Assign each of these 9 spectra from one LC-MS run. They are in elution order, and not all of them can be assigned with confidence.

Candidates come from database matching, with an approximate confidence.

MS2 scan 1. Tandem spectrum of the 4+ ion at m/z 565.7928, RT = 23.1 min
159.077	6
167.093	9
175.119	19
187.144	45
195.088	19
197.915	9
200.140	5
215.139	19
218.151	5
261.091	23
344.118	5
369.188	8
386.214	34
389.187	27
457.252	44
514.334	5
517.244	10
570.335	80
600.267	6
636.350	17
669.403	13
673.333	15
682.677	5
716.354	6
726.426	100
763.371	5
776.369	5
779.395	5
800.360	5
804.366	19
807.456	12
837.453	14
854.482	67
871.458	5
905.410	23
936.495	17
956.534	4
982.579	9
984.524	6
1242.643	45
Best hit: ITGGNDKQGFPM[Dioxidation]KQGVIAPNR
Certainty: fair, 70%
Peaks accounted for: int(TG) = 159.08; y1 = 175.12; a2 = 187.14; b2 = 215.14; int(PM[Dioxidation]) = 261.09; int(GGND) = 344.12; y3-NH3 = 369.19; y3 = 386.21; int(PM[Dioxidation]K) = 389.19; y4 = 457.25; int(PM[Dioxidation]KQ) = 517.24; y5 = 570.34; y6 = 669.40; int(PM[Dioxidation]KQGV) = 673.33; y19^3 = 682.68; y20^3 = 716.35; y7 = 726.43; y14-NH3^2 = 779.40; y8-NH3 = 837.45; y8 = 854.48; y9 = 982.58

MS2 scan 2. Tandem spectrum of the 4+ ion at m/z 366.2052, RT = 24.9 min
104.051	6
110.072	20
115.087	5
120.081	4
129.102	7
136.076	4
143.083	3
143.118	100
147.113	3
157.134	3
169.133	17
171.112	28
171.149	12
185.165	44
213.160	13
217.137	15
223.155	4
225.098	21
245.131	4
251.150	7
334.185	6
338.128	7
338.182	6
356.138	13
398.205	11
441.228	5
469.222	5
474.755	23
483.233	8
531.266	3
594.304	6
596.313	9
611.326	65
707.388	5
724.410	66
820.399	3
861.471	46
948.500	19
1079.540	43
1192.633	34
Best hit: AVVLMSHLGRPD[Dehydrated]GK
Certainty: good, 85%
Peaks accounted for: imm. M = 104.05; imm. H = 110.07; y1-H2O = 129.10; a2 = 143.12; y1 = 147.11; b2 = 171.11; int(VL-CO) = 185.17; int(VL) = 213.16; int(LM-CO) = 217.14; int(HL-CO) = 223.16; int(SH) = 225.10; int(LM) = 245.13; int(HL) = 251.15; int(MSH-H2O) = 338.13; int(SHL) = 338.18; int(MSH) = 356.14; y4 = 398.21; int(LMSH) = 469.22; y9^2 = 474.76; y10-H2O^2 = 531.27; y6-NH3 = 594.30; y6 = 611.33; y7-NH3 = 707.39; y7 = 724.41; y8 = 861.47; y9 = 948.50; y10 = 1079.54; y11 = 1192.63

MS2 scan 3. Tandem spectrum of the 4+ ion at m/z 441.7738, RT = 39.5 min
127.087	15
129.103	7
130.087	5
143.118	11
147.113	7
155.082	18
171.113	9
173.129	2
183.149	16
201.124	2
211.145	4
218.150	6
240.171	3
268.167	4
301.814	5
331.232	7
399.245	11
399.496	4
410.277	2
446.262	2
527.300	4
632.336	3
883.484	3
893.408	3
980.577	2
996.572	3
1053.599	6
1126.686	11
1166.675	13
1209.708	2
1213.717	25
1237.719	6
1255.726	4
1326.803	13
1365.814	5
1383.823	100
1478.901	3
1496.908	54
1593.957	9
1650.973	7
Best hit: IGPLGLSPKK[Trimethyl]VGEDIAK
Certainty: tentative, 45%
Other contenders: IGPLGLSPK[Trimethyl]KVGEDIAK, tentative, 45%
Too few site-determining ions to place the modification firmly.
Peaks accounted for (first sequence): int(GP-CO) = 127.09; y1-H2O = 129.10; y1-NH3 = 130.09; a2 = 143.12; y1 = 147.11; int(GP) = 155.08; b2 = 171.11; int(PL-CO) = 183.15; y2-NH3 = 201.12; int(PL) = 211.15; y2 = 218.15; a3 = 240.17; b3 = 268.17; y3 = 331.23; y15^4 = 399.25; y15^4 M+1 = 399.50; y4 = 446.26; y10 = 1126.69; y11 = 1213.72; y12 = 1326.80; y13-H2O = 1365.81; y13 = 1383.82; y14-H2O = 1478.90; y14 = 1496.91; y15 = 1593.96; y16 = 1650.97

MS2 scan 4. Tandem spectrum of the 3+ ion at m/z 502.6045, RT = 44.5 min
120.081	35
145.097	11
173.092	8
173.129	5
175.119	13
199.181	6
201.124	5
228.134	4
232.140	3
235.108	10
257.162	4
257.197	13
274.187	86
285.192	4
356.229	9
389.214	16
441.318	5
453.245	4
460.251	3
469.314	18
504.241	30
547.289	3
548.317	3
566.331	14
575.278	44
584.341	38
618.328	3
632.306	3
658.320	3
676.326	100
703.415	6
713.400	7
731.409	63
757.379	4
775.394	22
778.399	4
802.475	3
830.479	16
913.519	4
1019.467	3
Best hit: KGVAIN[Deamidated]FVTADDVR
Certainty: firm, 99%
Peaks accounted for: imm. F = 120.08; int(TA-CO) = 145.10; int(TA) = 173.09; int(VT-CO) = 173.13; y1 = 175.12; int(VT) = 201.12; int(GVA) = 228.13; y2-NH3 = 257.16; a3 = 257.20; y2 = 274.19; b3 = 285.19; b4 = 356.23; y3 = 389.21; a5 = 441.32; b5 = 469.31; y4 = 504.24; b6-H2O = 566.33; y5 = 575.28; b6 = 584.34; y6-H2O = 658.32; y6 = 676.33; a7 = 703.42; b7-H2O = 713.40; b7 = 731.41; y7-H2O = 757.38; y7 = 775.39; b8 = 830.48; b9-H2O = 913.52

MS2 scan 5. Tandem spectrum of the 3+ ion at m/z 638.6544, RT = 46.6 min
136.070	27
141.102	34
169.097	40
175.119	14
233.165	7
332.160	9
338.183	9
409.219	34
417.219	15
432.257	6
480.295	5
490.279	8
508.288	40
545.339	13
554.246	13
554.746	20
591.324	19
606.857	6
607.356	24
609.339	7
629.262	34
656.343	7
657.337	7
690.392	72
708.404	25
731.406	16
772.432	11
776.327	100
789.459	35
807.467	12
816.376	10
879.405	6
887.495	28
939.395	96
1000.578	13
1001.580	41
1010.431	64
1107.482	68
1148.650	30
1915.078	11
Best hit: VTHAVVTVPAYFN[Ammonia-loss]DNQR
Certainty: fair, 70%
Peaks accounted for: int(PA-CO) = 141.10; int(PA) = 169.10; y1 = 175.12; int(PAY) = 332.16; b3 = 338.18; b4 = 409.22; y3 = 417.22; a5 = 480.30; b5-H2O = 490.28; b5 = 508.29; y9^2 = 554.25; b6 = 607.36; y5 = 629.26; b7-H2O = 690.39; b7 = 708.40; y6 = 776.33; b8-H2O = 789.46; b8 = 807.47; y7 = 939.40; y8 = 1010.43; y9 = 1107.48

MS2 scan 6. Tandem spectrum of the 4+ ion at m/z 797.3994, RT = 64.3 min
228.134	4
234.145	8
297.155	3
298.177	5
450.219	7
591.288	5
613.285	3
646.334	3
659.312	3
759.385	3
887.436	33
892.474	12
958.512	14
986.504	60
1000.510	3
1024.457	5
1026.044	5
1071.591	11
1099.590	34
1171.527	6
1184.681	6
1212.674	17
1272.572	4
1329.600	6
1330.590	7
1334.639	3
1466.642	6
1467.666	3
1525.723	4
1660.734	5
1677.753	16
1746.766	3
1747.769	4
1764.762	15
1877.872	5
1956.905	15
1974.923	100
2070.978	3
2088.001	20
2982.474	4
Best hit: GFETRPAQVILPLSPNHGTFGSD[Dehydrated]GLYSESK
Certainty: fair, 70%
Other contenders: GFETRPAQVILPLSPNHGTFGS[Dehydrated]DGLYSESK, speculative, 15%
Too few site-determining ions to place the modification firmly.
Peaks accounted for (first sequence): int(QV) = 228.13; y2 = 234.15; int(PAQ) = 297.16; int(PLS) = 298.18; y4 = 450.22; b5 = 591.29; y5 = 613.29; int(PLSPNH) = 646.33; b7 = 759.39; b8 = 887.44; a9 = 958.51; b9 = 986.50; y10 = 1024.46; a10 = 1071.59; b10 = 1099.59; y11 = 1171.53; a11 = 1184.68; b11 = 1212.67; y12 = 1272.57; y13 = 1329.60; y14 = 1466.64; y16-NH3 = 1660.73; y16 = 1677.75; y17-H2O = 1746.77; y17-NH3 = 1747.77; y18 = 1877.87; y19-H2O = 1956.91; y19 = 1974.92; y20-NH3 = 2070.98; y20 = 2088.00; y28 = 2982.47

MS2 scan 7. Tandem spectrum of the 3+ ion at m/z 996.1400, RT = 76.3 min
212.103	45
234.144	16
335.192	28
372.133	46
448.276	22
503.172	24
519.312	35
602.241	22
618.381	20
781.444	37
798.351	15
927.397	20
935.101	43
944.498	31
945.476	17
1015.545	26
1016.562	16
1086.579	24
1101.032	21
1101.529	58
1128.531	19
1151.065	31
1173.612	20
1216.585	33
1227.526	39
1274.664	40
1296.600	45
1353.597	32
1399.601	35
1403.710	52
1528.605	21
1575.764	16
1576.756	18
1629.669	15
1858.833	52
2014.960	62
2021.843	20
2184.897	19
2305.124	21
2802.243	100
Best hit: ALPNC[Carbamidomethyl]MVWRPADGN[Deamidated]ETSAAYYVALTSK
Certainty: good, 90%
Peaks accounted for: int(PN) = 212.10; y2 = 234.14; y3 = 335.19; int(PNC[Carbamidomethyl]) = 372.13; y4 = 448.28; int(PNC[Carbamidomethyl]M) = 503.17; y5 = 519.31; int(PNC[Carbamidomethyl]MV) = 602.24; y6 = 618.38; y7 = 781.44; y8 = 944.50; y9 = 1015.55; y10 = 1086.58; y20^2 = 1101.03; b9 = 1128.53; y11 = 1173.61; y12 = 1274.66; y13 = 1403.71; y15 = 1575.76; y15 M+1 = 1576.76; y19 = 2014.96; y25 = 2802.24

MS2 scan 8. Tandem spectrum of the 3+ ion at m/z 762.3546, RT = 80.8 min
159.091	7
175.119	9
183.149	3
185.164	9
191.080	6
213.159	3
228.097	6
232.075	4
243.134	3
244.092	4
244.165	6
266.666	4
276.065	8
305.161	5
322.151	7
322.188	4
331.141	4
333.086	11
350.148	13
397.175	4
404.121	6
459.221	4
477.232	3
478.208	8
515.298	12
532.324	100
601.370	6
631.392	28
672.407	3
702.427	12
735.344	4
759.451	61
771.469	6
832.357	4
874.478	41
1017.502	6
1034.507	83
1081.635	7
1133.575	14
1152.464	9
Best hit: YWQN[Deamidated]GISAC[Carbamidomethyl]AVC[Carbamidomethyl]DGAVPIFR
Certainty: good, 90%
Peaks accounted for: imm. W = 159.09; y1 = 175.12; int(AC[Carbamidomethyl]) = 232.08; int(QN[Deamidated]) = 244.09; y4^2 = 266.67; int(C[Carbamidomethyl]D) = 276.07; y2-NH3 = 305.16; a2 = 322.15; y2 = 322.19; int(C[Carbamidomethyl]AV) = 331.14; int(C[Carbamidomethyl]DG) = 333.09; b2 = 350.15; int(C[Carbamidomethyl]DGA) = 404.12; b3 = 478.21; y4-NH3 = 515.30; y4 = 532.32; y5 = 631.39; y6 = 702.43; y7 = 759.45; b7-H2O = 832.36; y8 = 874.48; y9 = 1034.51; y10 = 1133.58; b10 = 1152.46

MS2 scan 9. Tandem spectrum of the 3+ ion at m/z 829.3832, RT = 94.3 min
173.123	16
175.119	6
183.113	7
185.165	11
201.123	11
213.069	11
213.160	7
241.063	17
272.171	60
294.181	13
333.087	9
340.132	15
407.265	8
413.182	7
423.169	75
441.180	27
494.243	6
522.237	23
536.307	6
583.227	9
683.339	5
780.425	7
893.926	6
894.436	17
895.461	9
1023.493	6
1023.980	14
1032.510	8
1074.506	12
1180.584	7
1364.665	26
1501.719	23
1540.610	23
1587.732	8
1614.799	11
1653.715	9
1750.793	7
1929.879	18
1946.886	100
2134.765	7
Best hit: C[Pyro-carbamidomethyl]PVTVC[Carbamidomethyl]GDIHGQFHDLMELFK
Certainty: fair, 75%
Peaks accounted for: int(VT-H2O) = 183.11; int(VT) = 201.12; a2 = 213.07; b2 = 241.06; y2 = 294.18; int(C[Carbamidomethyl]GD) = 333.09; b3 = 340.13; y3 = 407.27; a4 = 413.18; b4-H2O = 423.17; b4 = 441.18; b5-H2O = 522.24; y4 = 536.31; y6 = 780.43; y15^2 = 893.93; y7 = 895.46; y17^2 = 1023.49; y8 = 1032.51; y11 = 1364.67; y12 = 1501.72; y13 = 1614.80; y16-NH3 = 1929.88; y16 = 1946.89

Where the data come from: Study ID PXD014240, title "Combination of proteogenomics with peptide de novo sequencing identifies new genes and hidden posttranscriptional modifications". In terms of species, the sample is from Sordaria macrospora. Sample details: strain: R19027 (wild type); genotype: wild type; genome: PRJNA391581; material: mycelium; time: 7 days; medium: BMM liquid medium; method: trypsin digestion, pH 8. The protein sample was treated with trypsin for digestion.